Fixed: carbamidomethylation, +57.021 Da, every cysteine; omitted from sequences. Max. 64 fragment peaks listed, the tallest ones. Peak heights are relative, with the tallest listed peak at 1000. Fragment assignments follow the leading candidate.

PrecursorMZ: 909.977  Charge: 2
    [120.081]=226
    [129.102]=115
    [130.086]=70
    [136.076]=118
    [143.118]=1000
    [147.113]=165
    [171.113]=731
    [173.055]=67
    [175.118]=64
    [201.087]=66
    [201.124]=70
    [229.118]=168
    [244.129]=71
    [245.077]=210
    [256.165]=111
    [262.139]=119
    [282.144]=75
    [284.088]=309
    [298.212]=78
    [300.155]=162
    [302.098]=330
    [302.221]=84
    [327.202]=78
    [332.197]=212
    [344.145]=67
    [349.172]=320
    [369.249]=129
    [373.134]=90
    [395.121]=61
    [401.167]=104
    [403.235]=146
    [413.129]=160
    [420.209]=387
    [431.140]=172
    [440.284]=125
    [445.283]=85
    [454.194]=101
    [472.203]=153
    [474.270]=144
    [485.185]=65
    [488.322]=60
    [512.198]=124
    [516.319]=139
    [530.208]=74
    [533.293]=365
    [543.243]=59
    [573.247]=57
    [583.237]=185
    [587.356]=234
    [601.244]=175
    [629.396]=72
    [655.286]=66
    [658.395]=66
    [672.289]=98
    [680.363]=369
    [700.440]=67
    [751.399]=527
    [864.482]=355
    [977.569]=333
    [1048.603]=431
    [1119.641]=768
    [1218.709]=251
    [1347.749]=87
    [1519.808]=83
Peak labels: 147.113: y1, 262.139: y2, 349.172: y3, 420.209: y4, 533.293: y5, 680.363: y6, 751.399: y7, 864.482: y8, 977.569: y9, 1048.603: y10, 1119.641: y11, 1218.709: y12, 1347.749: y13, 1519.808: y15, 171.113: b2, 300.155: b3, 472.203: b5, 601.244: b6, 129.102: y1-18, 130.086: y1-17, 244.129: y2-18, 282.144: b3-18, 454.194: b5-18, 583.237: b6-18, 143.118: a2, 573.247: a6, 173.055: int. GD, 201.124: int. VE-28, 229.118: int. VE, 245.077: int. DE, 256.165: int. AAL, 284.088: int. EGD-18, 298.212: int. ALI, 302.098: int. EGD, 332.197: int. IAF, 344.145: int. DEV, 369.249: int. AALI, 401.167: int. VEGD, 403.235: int. AFLA, 431.140: int. EGDE, 445.283: int. LIAF, 120.081: imm(F)
Shortlist:
#1 AVEGDEVAALIAFLASDK - 99%
PTMs: none; Chemical formula: C81H131N19O28; Calculated monoisotopic mass: 1817.9411 Da; Bond coverage: 15 of 17; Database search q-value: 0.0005

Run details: Species in the dataset: Spodoptera frugiperda and Trichoplusia ni. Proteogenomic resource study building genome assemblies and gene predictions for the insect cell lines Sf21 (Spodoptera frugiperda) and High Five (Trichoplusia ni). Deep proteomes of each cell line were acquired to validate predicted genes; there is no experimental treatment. Conditions of this sample: strain: Sf21; material: cells; extract: tryptic peptides, high pH reversed-phase prefractionated; method: MaxQuant Andromeda peak list, HCD FTMS. The digest was prepared with trypsin. Processing: isotope clusters collapsed and converted to charge 1; other peaks left as measured.